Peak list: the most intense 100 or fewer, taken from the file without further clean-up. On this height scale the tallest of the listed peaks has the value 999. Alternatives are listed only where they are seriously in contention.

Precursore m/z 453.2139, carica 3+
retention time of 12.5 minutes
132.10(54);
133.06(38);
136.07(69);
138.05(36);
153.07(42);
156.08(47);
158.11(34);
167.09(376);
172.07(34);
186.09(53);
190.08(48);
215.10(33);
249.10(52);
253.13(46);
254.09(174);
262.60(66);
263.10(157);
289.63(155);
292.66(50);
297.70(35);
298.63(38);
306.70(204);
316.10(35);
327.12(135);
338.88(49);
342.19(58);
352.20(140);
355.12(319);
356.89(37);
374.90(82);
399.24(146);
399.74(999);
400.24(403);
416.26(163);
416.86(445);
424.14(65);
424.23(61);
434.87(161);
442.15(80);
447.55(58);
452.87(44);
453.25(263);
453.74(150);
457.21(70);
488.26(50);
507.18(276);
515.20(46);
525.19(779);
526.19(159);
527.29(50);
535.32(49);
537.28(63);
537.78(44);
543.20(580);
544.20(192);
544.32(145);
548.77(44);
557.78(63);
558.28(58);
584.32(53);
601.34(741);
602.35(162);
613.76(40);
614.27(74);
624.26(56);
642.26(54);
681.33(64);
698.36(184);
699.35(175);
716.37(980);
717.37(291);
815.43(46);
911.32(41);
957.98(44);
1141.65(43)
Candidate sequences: {"(+57.02)-HC(+57.02)STVDGQRQL": "moderate, 70%", "H(+57.02)C(+57.02)STVDGQRQL": "very weak, 20%"}
The site of the modification is ambiguous.
From protein: ADAMTS-like protein 2 (Adamtsl2, Q7TSK7)
Position in protein: 151-161
Neutral mass: 1356.620 Da
Fragment annotation (first sequence):
  132.10 y1
  416.26 y3
  544.32 y4
  601.34 y5
  716.37 y6
  815.43 y7
  355.12 b2
  442.15 b3
  543.20 b4
  642.26 b5
  613.76 b10^2
  399.24 y3-NH3
  527.29 y4-NH3
  584.32 y5-NH3
  292.66 y5-NH3^2
  698.36 y6-H2O
  699.35 y6-NH3
  424.14 b3-H2O
  525.19 b4-H2O
  263.10 b4-H2O^2
  624.26 b5-H2O
  167.09 a1
  327.12 a2
  515.20 a4
  614.27 a5
  447.55 precursor-NH3^3
  186.09 internal GQ
  215.10 internal VD
  342.19 internal GQR
  457.21 internal DGQR
  526.19 b4-H2O isotope
  544.20 b4 isotope
  602.35 y5 isotope
  717.37 y6 isotope

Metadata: Species: Mus musculus. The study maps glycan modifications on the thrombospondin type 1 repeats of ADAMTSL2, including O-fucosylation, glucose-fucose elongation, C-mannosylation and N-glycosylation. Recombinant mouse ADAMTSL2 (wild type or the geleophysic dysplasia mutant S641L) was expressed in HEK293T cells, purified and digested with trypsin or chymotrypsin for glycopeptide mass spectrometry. Experimental condition: strain: HEK293T (expression host); material: purified recombinant ADAMTSL2-Myc-6xHis protein. The proteins had been digested by chymotrypsin. Spectra were recorded on Q Exactive using HCD fragmentation.